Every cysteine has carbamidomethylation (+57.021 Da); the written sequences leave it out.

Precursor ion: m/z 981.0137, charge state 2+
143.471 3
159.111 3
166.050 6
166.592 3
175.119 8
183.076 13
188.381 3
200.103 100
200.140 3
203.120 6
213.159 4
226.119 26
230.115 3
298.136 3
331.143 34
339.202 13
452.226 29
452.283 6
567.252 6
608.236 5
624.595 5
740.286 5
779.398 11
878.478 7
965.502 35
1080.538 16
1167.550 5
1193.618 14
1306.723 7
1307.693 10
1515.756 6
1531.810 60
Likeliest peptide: AQMVPQLLDSVLVDYNR
ID confidence: firm
Modifications: none; Calculated monoisotopic mass: 1960.0088 Da; Precursor mass error: +2.1 ppm; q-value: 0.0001; Neutral mass: 1960.013 Da; Residues whose order the peaks leave open: A1-Q2, P5-L7, L12-V13, Y15-N16
Peak annotations:
* 175.119 = y1
* 183.076 = b2-NH3
* 200.103 = b2
* 213.159 = int. VL
* 226.119 = int. PQ
* 331.143 = b3
* 339.202 = int. PQL
* 452.226 = y3
* 567.252 = y4
* 779.398 = y6
* 878.478 = y7
* 965.502 = y8
* 1080.538 = y9
* 1193.618 = y10
* 1531.810 = y13

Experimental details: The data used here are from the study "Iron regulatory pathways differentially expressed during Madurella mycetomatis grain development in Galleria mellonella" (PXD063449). The analysed material came from Madurella mycetomatis. The proteins were cleaved with trypsin. The measurements used Q Exactive as the mass spectrometer and HCD for fragmentation.